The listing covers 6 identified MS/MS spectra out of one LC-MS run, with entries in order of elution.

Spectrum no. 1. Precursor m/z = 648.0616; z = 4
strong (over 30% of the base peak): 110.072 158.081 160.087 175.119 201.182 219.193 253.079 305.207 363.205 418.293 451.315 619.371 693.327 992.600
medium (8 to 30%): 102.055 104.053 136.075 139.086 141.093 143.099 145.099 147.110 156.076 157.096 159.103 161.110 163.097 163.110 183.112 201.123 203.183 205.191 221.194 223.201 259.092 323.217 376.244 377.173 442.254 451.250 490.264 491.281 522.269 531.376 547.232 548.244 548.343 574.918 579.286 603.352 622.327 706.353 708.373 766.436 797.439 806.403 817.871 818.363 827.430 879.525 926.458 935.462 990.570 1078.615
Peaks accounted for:
* 175.119 = y1
* 377.173 = y3
* 490.264 = y4
* 603.352 = y5
* 797.439 = y7
* 926.458 = y8
* 522.269 = b5
* 579.286 = b6
* 693.327 = b7
* 806.403 = b8
* 935.462 = b9
* 102.055 = imm. E
* 110.072 = imm. H
Top hit: HVGDLGNIEVDEDGNVEGHILSDR [0.90]
Modifications: none; Precursor error: +2.7 ppm; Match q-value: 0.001; Source protein: Copper/zinc superoxide dismutase isoform 4 (C7M84_005612, A0A423TH92); Organism: Penaeus vannamei; Order not fixed by the main ion series: H1-L5, V10-V16, G18-H19, S22-D23

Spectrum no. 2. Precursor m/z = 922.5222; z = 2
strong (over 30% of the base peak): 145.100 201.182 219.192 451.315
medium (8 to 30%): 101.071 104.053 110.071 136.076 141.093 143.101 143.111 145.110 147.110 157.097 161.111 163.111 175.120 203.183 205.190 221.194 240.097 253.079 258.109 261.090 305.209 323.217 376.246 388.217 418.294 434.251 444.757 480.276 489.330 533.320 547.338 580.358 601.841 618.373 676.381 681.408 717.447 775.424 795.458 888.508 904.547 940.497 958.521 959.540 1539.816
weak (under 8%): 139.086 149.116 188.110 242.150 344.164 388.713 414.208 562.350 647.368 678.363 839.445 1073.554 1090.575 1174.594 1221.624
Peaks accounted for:
* 451.315 = y1
* 580.358 = y2
* 904.547 = y5
* 418.294 = b1
* 547.338 = b2
* 676.381 = b3
* 839.445 = b4
* 940.497 = b5
* 562.350 = y2-H2O
* 136.076 = imm. Y
* 305.209 = tag ion
Top hit: [+304.2054]-LEEYTPLNEK[+304.2054] [0.99]
Modifications: an iTRAQ 8-plex tag on the N-terminus and an iTRAQ 8-plex tag on K10; Precursor error: +6.0 ppm; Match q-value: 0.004; Source protein: CAAX prenyl protease (C7M84_012964, A0A423SXJ3); Organism: Penaeus vannamei; Order not fixed by the main ion series: P6-N8

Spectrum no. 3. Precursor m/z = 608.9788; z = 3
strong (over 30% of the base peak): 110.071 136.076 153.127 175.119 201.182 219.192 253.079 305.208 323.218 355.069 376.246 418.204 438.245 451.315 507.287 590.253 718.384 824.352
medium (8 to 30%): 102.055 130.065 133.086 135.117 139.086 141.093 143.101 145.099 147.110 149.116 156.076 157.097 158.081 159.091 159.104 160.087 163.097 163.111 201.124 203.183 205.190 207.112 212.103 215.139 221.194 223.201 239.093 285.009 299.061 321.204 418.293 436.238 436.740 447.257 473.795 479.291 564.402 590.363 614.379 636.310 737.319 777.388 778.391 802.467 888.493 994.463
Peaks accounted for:
* 175.119 = y1
* 418.204 = y3
* 590.253 = y5
* 737.319 = y6
* 824.352 = y7
* 994.463 = y9
* 376.246 = b1
* 507.287 = b2
* 718.384 = b4
* 888.493 = b6
* 479.291 = a2
* 102.055 = imm. E
Top hit: [+304.2054]-AMPNLGISFGN[+0.9840]NER [0.98]
Modifications: an iTRAQ 8-plex tag on the N-terminus and deamidation on N11; Precursor error: +0.2 ppm; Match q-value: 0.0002; Source protein: Gnao (A0A6J3U777); Organism: Penaeus vannamei; Order not fixed by the main ion series: P3-N4, G10-N11, N12-E13

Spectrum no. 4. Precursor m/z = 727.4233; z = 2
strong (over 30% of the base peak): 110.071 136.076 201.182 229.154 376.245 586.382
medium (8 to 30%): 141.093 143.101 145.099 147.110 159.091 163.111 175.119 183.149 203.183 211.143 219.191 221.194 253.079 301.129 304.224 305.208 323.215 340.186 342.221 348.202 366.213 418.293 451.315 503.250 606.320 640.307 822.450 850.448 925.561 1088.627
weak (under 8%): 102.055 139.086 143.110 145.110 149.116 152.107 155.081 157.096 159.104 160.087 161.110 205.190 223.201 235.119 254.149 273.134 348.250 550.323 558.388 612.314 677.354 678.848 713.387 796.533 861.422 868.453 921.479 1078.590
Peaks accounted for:
* 229.154 = y2
* 366.213 = y3
* 868.453 = y7
* 1078.590 = y9
* 376.245 = b1
* 586.382 = b3
* 925.561 = b6
* 1088.627 = b7
* 211.143 = y2-H2O
* 348.202 = y3-H2O
* 640.307 = y5-H2O
* 850.448 = y7-H2O
* 348.250 = a1
* 558.388 = a3
* 235.119 = HP internal
* 273.134 = YH-CO internal
* 301.129 = YH internal
* 340.186 = PLE internal
* 503.250 = PLEY internal
* 550.323 = PLPLE internal
* 713.387 = PLPLEY internal
* 102.055 = imm. E
* 110.071 = imm. H
* 136.076 = imm. Y
Top hit: [+304.2054]-APLPLEYHPL [0.99]
Modifications: an iTRAQ 8-plex tag on the N-terminus; Precursor error: +2.5 ppm; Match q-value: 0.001; Order not fixed by the main ion series: P2-L3, P4-E6, P9-L10

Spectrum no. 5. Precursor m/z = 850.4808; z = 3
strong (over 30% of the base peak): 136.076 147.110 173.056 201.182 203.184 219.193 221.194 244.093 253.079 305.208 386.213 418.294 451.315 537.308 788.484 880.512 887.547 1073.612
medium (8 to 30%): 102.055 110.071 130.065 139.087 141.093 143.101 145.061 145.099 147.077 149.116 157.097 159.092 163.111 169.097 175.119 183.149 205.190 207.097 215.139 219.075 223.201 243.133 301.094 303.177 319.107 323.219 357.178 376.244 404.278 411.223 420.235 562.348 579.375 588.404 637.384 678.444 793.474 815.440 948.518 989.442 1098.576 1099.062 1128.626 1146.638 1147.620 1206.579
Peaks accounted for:
* 451.315 = y1
* 579.375 = y2
* 678.444 = y3
* 793.474 = y4
* 880.512 = y5
* 418.294 = b1
* 588.404 = b3
* 788.484 = b5
* 887.547 = b6
* 1146.638 = b9
* 562.348 = y2-NH3
* 1128.626 = b9-H2O
* 411.223 = PALE internal
* 102.055 = imm. E
Top hit: [+304.2054]-LGLAEVN[+0.9840]GSPALEISDVQK[+304.2054] [0.95]
Modifications: an iTRAQ 8-plex tag on the N-terminus, deamidation on N7 and an iTRAQ 8-plex tag on K19; Precursor error: -0.2 ppm; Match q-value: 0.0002; Source protein: Ig-like domain-containing protein (C7M84_020000, A0A423SDB5); Organism: Penaeus vannamei; Order not fixed by the main ion series: G2-L3, A4-E5, N7-S9, P10-I14

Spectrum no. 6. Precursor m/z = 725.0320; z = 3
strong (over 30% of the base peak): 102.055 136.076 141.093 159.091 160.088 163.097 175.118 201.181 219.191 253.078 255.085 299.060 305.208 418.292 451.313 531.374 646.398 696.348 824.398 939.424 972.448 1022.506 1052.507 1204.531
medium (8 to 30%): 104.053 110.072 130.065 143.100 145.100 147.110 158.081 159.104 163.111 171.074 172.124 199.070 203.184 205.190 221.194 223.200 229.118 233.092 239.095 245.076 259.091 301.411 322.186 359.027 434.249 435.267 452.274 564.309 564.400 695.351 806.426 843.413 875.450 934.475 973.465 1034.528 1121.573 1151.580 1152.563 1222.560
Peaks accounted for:
* 175.118 = y1
* 322.186 = y2
* 435.267 = y3
* 564.309 = y4
* 695.351 = y5
* 824.398 = y6
* 939.424 = y7
* 1052.507 = y8
* 1151.580 = y9
* 418.292 = b1
* 531.374 = b2
* 646.398 = b3
* 806.426 = b4
* 1022.506 = b6
* 1121.573 = b7
* 875.450 = b5-H2O
* 102.055 = imm. E
* 104.053 = imm. M
Top hit: [+304.2054]-LIDC[+57.0215]SEVIDEMELFR [0.99]
Modifications: an iTRAQ 8-plex tag on the N-terminus and carbamidomethylation on C4; Precursor error: -0.4 ppm; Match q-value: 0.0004; Source protein: Oplophorus-luciferin 2-monooxygenase non-catalytic subunit (C7M84_006288, A0A3R7P4H1); Organism: Penaeus vannamei; Order not fixed by the main ion series: S5-E6

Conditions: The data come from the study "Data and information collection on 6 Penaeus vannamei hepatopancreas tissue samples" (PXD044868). Source species: Penaeus vannamei. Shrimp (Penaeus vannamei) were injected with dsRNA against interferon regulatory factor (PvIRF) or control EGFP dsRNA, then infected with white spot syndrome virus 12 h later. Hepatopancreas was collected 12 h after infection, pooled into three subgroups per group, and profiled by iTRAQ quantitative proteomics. Experimental condition: material: hepatopancreas; treatment: white spot syndrome virus infection; time: 12 h post infection. Protein digestion was performed with trypsin. Instrument used: Q Exactive HF.